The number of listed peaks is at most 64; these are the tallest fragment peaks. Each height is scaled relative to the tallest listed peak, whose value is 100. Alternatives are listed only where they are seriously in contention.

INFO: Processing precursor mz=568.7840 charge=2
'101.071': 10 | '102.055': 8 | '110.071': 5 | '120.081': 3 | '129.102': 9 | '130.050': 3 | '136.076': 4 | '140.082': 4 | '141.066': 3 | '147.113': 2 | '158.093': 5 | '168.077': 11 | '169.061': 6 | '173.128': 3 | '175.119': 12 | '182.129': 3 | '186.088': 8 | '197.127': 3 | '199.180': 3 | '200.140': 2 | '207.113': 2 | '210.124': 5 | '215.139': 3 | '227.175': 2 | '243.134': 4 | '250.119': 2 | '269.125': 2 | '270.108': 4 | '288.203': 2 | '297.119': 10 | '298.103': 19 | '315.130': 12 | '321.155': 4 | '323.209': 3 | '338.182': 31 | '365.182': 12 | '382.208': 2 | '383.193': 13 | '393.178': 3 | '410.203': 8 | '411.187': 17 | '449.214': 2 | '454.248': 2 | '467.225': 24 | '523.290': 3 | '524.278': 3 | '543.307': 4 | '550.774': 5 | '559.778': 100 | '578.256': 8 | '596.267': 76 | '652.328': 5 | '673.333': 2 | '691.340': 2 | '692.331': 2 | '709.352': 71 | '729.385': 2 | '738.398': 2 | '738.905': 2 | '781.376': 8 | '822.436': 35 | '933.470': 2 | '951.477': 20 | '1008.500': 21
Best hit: QGELLEEYR (99%)
Chemical formula: C49H77N13O18; Mass error: +2.2 ppm; Matched intensity: 83%; Protein: Carboxyl transferase (Amuc_0201, B2UM96); Residues: 461-469
Fragment assignments:
mz,ion
101.071,a1
102.055,imm E
136.076,imm Y
158.093,a2
168.077,b2-H2O
169.061,b2-NH3
175.119,y1
186.088,b2
199.180,int LL-CO
215.139,int EL-CO
227.175,int LL
243.134,int EL
297.119,b3-H2O
298.103,b3-NH3
315.130,b3
321.155,y2-NH3
338.182,y2
410.203,b4-H2O
411.187,b4-NH3
449.214,y3-H2O
467.225,y3
523.290,b5-H2O
559.778,p-H2O 2+
578.256,y4-H2O
596.267,y4
652.328,b6-H2O
691.340,y5-H2O
692.331,y5-NH3
709.352,y5
781.376,b7-H2O
822.436,y6
933.470,y7-H2O
951.477,y7
1008.500,y8

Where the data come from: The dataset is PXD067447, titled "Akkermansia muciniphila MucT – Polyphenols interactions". Organism(s): Akkermansia muciniphila ATCC BAA-835. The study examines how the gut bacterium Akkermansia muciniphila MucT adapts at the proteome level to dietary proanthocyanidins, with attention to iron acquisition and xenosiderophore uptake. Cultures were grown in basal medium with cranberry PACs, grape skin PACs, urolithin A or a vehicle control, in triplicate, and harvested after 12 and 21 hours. Sample details: strain: MucT (ATCC BAA-835); material: cells; medium: basal medium; treatment: vehicle control; time: 21 h. Protein digestion was performed with trypsin. For these measurements the instrument was Orbitrap Exploris 480 and fragmentation was done by HCD.